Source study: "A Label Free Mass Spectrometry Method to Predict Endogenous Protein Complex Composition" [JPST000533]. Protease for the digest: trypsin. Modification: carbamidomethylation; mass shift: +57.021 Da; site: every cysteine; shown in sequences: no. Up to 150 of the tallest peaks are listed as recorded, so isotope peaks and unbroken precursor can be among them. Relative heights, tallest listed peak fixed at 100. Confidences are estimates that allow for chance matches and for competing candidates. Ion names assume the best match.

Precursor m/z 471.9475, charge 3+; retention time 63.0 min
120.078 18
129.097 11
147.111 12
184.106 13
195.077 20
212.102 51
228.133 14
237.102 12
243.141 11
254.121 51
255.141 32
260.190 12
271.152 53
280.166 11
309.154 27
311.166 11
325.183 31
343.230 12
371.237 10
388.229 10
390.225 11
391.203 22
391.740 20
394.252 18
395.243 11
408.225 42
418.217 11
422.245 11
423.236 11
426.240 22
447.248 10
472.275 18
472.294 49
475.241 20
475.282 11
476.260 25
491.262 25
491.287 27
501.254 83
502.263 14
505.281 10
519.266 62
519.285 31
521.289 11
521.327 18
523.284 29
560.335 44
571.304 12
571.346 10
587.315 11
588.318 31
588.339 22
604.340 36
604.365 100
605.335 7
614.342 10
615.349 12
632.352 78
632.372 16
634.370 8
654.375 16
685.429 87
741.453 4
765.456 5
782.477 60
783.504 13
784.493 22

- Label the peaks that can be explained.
  147.111 (y1) | 685.429 (y6) | 782.477 (y7) | 391.740 (y7^2) | 271.152 (b2) | 418.217 (b3) | 519.266 (b4) | 632.352 (b5) | 634.370 (b11^2) | 343.230 (y3-H2O) | 571.346 (y5-NH3) | 765.456 (y7-NH3) | 254.121 (b2-NH3) | 501.254 (b4-H2O) | 614.342 (b5-H2O) | 390.225 (a3) | 309.154 (internal-PPN) | 523.284 (internal-PPNLT) | 120.078 (Imm-F)

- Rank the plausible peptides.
  NRFTLPPNLTLK 99%